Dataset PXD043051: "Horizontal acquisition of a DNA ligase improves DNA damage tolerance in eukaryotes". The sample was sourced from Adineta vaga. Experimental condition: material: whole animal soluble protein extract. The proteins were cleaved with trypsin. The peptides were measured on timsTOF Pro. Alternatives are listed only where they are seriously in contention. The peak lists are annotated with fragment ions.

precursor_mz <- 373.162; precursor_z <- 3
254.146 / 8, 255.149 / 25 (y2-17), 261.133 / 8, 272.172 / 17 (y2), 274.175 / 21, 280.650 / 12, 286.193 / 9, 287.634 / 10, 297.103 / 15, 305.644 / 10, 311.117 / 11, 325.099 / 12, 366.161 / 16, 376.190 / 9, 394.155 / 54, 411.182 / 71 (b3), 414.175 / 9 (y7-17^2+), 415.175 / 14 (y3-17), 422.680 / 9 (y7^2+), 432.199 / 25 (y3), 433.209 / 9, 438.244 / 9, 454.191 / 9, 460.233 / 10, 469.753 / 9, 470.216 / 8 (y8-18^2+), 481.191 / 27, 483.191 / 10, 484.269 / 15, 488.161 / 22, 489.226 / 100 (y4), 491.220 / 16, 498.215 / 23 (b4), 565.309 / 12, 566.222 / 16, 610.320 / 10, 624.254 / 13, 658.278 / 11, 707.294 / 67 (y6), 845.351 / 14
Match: C(cam)LHSMGC(cam)PR
Probability correct: 99%
Modified residues: carbamidomethylation on C1 and carbamidomethylation on C7
Chemical formula: C43H72N16O13S3
Backbone bonds with an ion: 6 of 8
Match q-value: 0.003